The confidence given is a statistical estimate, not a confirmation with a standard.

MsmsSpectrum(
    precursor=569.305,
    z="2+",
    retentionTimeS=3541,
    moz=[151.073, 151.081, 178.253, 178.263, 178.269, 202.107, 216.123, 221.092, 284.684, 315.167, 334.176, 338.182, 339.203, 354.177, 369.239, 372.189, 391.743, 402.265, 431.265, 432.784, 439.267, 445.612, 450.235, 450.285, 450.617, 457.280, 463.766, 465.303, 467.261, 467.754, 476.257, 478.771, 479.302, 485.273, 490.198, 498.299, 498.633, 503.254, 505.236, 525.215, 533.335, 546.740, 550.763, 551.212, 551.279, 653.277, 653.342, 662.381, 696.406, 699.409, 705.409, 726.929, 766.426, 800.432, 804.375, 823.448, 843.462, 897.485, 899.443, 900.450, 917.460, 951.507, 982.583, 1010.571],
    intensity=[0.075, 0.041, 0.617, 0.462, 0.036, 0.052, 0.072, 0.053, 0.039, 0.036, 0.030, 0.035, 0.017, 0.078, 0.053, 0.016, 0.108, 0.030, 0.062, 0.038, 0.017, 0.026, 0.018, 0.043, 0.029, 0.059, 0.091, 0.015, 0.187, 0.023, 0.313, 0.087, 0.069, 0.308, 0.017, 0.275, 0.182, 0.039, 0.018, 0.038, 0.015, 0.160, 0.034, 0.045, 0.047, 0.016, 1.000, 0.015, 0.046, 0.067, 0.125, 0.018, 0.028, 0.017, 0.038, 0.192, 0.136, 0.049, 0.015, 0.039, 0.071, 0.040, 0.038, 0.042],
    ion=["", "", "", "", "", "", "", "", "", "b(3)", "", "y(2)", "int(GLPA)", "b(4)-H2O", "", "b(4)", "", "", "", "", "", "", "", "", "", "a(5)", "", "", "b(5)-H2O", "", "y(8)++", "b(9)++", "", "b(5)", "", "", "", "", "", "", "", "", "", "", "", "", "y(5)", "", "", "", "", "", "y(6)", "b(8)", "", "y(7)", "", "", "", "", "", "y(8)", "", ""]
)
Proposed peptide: SVQGLPAFRY
Probability: 99%
PTMs: none | Molecular formula: C53H80N14O14 | Monoisotopic mass: 1136.5978 Da | Explained intensity: 40% | Backbone bonds with an ion: 6 of 9 | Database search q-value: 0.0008 | Source protein: Lysosome membrane protein 2 (SCARB2, Q14108) | Organism: Homo sapiens | Order not shown by the fragments: S1-V2, P6-F8

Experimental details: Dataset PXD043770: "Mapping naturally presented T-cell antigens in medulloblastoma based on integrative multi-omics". Organism: Homo sapiens. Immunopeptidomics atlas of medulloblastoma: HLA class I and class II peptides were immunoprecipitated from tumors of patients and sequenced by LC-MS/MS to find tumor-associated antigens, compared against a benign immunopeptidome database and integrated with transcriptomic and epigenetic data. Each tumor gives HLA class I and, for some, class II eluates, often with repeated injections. Tissue lysed in CHAPS buffer; HLA-I (W6/32) and HLA-II (Tü39/L243) immunoaffinity purification, TFA elution, ultrafiltration; some ZipTip C18 desalted, others direct injection; label-free DDA on Orbitrap Fusion Lumos. Sample conditions: material: brain tumor tissue; clinical group: medulloblastoma; extract: HLA class I immunoprecipitation (W6/32). No protease was added before measurement. Mass spectrometer: Orbitrap Fusion Lumos. Fragmentation method: CID.